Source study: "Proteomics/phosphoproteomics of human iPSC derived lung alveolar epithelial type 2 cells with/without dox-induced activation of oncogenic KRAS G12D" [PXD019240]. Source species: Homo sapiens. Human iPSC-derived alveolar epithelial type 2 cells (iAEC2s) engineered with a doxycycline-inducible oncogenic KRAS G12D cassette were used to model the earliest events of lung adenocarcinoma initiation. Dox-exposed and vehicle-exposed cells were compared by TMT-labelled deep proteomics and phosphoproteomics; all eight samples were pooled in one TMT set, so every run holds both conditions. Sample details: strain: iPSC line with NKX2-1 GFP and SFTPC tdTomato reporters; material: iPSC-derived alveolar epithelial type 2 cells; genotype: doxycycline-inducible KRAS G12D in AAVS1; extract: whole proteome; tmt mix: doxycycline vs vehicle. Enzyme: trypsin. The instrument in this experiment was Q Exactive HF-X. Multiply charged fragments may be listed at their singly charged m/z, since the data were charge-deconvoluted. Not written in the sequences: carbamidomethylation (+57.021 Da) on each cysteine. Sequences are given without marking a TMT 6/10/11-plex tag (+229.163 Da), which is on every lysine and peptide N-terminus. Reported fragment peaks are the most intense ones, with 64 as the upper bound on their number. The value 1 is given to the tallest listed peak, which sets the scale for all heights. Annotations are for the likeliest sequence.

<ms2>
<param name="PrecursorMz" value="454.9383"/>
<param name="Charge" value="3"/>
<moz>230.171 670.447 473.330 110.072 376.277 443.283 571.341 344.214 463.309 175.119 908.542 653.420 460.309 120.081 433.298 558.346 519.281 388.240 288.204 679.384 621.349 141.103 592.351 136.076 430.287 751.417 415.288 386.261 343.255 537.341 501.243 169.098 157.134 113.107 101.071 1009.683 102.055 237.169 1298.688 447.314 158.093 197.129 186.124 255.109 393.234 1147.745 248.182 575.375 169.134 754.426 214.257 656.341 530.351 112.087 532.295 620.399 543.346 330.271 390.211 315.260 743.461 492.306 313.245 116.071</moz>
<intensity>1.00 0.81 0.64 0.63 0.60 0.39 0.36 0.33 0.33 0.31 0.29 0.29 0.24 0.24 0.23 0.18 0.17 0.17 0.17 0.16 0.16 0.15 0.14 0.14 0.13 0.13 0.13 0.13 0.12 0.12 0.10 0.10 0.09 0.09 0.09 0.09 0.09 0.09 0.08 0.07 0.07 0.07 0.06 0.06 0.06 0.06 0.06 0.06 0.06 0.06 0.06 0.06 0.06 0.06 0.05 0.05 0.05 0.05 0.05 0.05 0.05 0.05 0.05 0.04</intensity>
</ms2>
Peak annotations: 101.07 -> Q immonium; 102.06 -> E immonium; 230.17 -> intact tag; 344.21 -> b1; 376.28 -> y1; 415.29 -> a2; 443.28 -> b2; 463.31 -> y2; 543.35 -> a3; 571.34 -> b3; 592.35 -> y3; 679.38 -> y4; 754.43 -> b5-17
Peptide matches:
1. NVQLSESK (99%)
Modified residues: only the fixed ones
Calculated monoisotopic mass: 1361.7920 Da
Precursor error: +0.8 ppm
Explained intensity: 33%
Cleavages seen: 7 of 7
Protein match: Serine/threonine-protein kinase RIO1 (RIOK1, Q9BRS2)
Taxon: Homo sapiens
Precursor neutral mass: 1361.793 Da
Residues whose order the peaks leave open: none